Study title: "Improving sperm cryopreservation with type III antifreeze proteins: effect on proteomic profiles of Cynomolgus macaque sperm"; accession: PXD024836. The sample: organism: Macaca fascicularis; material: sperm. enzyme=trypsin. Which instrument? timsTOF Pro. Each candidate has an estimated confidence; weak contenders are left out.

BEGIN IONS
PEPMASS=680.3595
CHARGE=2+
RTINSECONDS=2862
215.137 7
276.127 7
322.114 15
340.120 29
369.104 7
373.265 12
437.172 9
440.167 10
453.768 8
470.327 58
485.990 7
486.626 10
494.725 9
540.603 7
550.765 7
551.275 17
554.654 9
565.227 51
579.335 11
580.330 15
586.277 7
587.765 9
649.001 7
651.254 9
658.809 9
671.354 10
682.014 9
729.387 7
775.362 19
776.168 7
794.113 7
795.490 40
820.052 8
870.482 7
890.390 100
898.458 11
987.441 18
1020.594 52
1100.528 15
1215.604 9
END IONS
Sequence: SDHPQPIDPLLK, probability 99%
Modifications: none; Elemental formula: C61H98N16O19; Precursor error: -11.0 ppm; Intensity explained: 69%; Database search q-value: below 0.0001; Measured neutral mass: 1358.704 Da; Order taken from the database: S1-D2, P6-I7, L11-K12
Fragment assignments:
322.11 → b3-H2O+
340.12 → b3+
437.17 → b4+
453.77 → y8-NH3++
470.33 → y4+
550.77 → b10++
551.28 → internal PQPID
565.23 → b5+
579.34 → y10++
671.35 → precursor-H2O++
775.36 → b7+
795.49 → y7+
890.39 → b8+
987.44 → b9+
1020.59 → y9+
1100.53 → b10+